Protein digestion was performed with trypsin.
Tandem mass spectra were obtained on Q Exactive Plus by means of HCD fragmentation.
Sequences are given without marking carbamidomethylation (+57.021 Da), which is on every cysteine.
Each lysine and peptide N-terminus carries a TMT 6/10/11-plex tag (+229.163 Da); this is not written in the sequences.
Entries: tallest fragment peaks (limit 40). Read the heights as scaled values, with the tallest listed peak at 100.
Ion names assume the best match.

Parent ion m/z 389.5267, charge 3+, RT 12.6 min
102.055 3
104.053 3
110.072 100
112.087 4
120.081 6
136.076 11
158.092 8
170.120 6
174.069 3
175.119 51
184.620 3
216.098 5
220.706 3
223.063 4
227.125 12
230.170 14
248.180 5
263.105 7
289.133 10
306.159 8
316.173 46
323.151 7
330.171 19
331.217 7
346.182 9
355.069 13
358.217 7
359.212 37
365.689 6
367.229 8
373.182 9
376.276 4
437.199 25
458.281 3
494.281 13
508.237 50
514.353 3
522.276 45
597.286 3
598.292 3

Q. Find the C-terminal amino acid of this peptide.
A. Arginine, i.e. R.

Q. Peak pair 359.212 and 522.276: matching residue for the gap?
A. The gap equals 163.064 and corresponds to tyrosine (Y), which has a residue mass of 163.063.

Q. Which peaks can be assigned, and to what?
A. 102.055 = imm E, 104.053 = imm M, 110.072 = imm H, 112.087 = imm R-17, 136.076 = imm Y, 158.092 = y1-17, 175.119 = y1, 230.170 = intact tag, 289.133 = y2-17, 306.159 = y2, 323.151 = y5(2+), 330.171 = b3(2+), 331.217 = a1, 359.212 = b1, 365.689 = b4(2+), 437.199 = y3, 494.281 = a2, 508.237 = y4, 522.276 = b2

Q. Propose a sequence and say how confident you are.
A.
1. EYHAMMR (99%)

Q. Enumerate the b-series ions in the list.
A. b1, b2, b3 and b4.

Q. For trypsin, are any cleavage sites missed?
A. Missed sites: 0.